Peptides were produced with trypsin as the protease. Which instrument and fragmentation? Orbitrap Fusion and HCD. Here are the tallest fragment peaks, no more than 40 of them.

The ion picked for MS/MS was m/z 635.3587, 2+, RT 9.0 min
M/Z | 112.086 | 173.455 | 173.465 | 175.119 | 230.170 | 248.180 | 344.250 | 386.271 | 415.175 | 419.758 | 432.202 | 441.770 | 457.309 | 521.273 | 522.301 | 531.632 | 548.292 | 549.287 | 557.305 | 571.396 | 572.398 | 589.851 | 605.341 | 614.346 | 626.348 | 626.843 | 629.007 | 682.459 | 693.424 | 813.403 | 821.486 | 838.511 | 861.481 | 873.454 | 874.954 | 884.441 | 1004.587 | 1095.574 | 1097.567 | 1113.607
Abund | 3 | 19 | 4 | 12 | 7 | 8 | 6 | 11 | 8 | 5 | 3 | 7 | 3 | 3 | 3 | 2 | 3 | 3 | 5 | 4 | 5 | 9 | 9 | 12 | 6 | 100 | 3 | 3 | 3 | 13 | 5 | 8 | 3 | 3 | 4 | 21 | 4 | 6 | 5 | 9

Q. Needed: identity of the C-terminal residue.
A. The residue is arginine (R).

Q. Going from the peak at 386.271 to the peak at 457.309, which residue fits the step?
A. Measured gap 71.038 versus residue mass 71.037: a match to alanine (A).

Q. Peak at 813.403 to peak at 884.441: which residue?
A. Gap of 71.038 observed, consistent with residue mass 71.037 for alanine (A).

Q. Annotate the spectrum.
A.
175.119  y1
432.202  y3
813.403  y7
884.441  y8
386.271  b1
457.309  b2
838.511  b6
419.758  b6++
415.175  y3-NH3
693.424  b5-NH3
821.486  b6-NH3
626.348  parent-H2O++
626.843  parent-NH3++
112.086  immonium R-NH3
230.170  whole tag

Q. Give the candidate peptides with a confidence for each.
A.
- [TMT6plex]-RAPGVQPC[Carbamidomethyl]R 95%

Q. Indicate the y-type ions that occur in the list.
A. y1, y3, y7 and y8.

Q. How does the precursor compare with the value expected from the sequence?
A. Using the theoretical m/z of 635.3560, one obtains an error of +4.2 ppm.

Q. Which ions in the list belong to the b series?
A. b1, b2 and b6.